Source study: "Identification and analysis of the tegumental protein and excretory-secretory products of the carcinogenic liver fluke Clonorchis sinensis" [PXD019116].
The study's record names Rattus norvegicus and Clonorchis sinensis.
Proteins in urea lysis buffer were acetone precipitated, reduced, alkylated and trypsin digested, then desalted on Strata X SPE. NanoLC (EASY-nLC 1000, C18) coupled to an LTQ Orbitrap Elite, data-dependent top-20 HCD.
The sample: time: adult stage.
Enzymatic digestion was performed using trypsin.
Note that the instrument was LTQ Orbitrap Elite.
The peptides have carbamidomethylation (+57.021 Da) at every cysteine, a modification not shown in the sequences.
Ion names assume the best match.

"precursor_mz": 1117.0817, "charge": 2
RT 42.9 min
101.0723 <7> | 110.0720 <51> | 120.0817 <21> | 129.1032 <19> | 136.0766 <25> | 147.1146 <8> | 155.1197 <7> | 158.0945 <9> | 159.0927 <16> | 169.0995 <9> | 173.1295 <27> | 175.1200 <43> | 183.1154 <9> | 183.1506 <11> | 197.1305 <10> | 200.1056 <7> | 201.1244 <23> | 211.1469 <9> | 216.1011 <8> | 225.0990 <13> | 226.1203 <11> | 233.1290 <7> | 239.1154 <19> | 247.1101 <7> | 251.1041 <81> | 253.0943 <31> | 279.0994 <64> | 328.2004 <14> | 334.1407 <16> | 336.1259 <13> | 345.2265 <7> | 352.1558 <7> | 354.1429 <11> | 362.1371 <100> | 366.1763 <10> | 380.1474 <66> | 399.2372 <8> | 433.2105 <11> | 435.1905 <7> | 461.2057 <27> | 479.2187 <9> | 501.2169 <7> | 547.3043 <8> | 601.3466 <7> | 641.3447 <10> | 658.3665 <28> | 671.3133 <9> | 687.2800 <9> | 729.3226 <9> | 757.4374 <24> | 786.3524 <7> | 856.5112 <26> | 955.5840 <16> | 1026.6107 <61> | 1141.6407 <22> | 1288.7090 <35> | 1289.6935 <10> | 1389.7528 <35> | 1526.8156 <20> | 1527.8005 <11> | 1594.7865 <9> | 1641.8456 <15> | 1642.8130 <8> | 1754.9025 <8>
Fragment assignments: b3-H2O at 362.1371 | a2 at 251.1041 | b3 at 380.1474 | b2 at 279.0994 | y12 at 1026.6107 | H immonium at 110.0720 | y1 at 175.1200 | y15 at 1389.7528 | y14 at 1288.7090 | internal-DH at 253.0943 | y8 at 658.3665 | b4-H2O at 461.2057 | internal-TV-CO at 173.1295 | y10 at 856.5112 | Y immonium at 136.0766 | y9 at 757.4374 | internal-TV at 201.1244 | y13 at 1141.6407 | F immonium at 120.0817 | y16 at 1526.8156 | internal-HT at 239.1154 | internal-FDA at 334.1407 | y17 at 1641.8456 | y3-NH3 at 328.2004 | internal-DH-CO at 225.0990 | internal-FDAV at 433.2105 | internal-DHT at 354.1429 | y8-NH3 at 641.3447 | internal-TV-H2O at 183.1154 | b4 at 479.2187 | y1-NH3 at 158.0945 | y4-NH3 at 399.2372 | y7 at 601.3466 | y3 at 345.2265 | a3 at 352.1558 | internal-TFDA at 435.1905
Matches:
1. DYTVIDHTFDAVVVGAGGAGLR, probability 0.99
Mods: none | Calculated mass: 2232.1175 Da | Mass error: +14.0 ppm | Bond coverage: 15 of 21 | Species: Clonorchis sinensis | Neutral mass: 2232.149 Da